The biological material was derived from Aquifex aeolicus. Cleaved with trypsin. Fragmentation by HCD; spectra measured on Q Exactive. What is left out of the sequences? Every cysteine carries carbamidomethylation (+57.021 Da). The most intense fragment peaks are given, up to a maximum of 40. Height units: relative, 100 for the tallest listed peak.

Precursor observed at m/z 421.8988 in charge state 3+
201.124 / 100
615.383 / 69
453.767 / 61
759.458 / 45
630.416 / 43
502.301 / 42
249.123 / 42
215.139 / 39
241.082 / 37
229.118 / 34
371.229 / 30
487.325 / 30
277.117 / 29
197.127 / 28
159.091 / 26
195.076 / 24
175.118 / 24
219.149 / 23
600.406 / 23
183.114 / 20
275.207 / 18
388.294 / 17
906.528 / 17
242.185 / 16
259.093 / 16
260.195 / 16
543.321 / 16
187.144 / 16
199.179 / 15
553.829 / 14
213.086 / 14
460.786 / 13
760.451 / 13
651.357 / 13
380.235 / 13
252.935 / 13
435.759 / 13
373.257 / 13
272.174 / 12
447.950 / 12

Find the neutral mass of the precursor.
1262.675 Da [(m/z − 1.00728) × 3].

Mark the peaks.
453.767: y7++; 759.458: y6+; 630.416: y5+; 241.082: b2-H2O+; 371.229: y6-H2O++; 275.207: y2+; 388.294: y3+; 906.528: y7+; 259.093: b2+; 380.235: y6++

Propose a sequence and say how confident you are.
EEVFEEILKK
Certainty: 0.99

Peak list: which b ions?
b2.

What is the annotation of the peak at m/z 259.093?
That's b2+ at m/z 259.093, in other words the first 2 residues (EE), charge 1+.